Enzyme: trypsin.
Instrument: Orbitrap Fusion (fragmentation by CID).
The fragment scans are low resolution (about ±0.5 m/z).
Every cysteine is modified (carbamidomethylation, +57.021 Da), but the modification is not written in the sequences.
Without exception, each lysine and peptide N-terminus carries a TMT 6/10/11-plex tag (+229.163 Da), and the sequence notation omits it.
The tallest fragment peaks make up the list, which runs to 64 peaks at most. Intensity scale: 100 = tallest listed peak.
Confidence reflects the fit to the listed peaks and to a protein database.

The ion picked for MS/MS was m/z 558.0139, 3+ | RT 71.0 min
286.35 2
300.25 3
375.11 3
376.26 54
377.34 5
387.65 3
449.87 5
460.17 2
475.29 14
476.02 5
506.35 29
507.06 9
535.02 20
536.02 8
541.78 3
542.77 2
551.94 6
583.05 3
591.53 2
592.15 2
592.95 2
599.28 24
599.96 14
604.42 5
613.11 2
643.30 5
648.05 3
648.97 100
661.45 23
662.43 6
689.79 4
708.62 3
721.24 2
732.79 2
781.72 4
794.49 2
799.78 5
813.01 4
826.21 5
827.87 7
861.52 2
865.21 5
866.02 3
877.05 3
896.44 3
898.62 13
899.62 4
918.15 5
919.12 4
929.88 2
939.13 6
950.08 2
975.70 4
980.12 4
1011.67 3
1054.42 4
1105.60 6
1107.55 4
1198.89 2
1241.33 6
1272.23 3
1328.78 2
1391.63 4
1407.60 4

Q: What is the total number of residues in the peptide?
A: A total of 11 residues.

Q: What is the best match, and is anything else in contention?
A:
1. LDILDVLGEVK [99%]

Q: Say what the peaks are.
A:
- y1, 376.26
- y1 isotope, 377.34
- b6^2, 449.87
- y2, 475.29
- b7^2, 506.35
- b8^2, 535.02
- b9^2 or y9-H2O^2, 599.28
- y3, 604.42
- b10^2, 648.97
- y4, 661.45
- y4 isotope, 662.43
- b6, 898.62
- b6 isotope, 899.62
- b7, 1011.67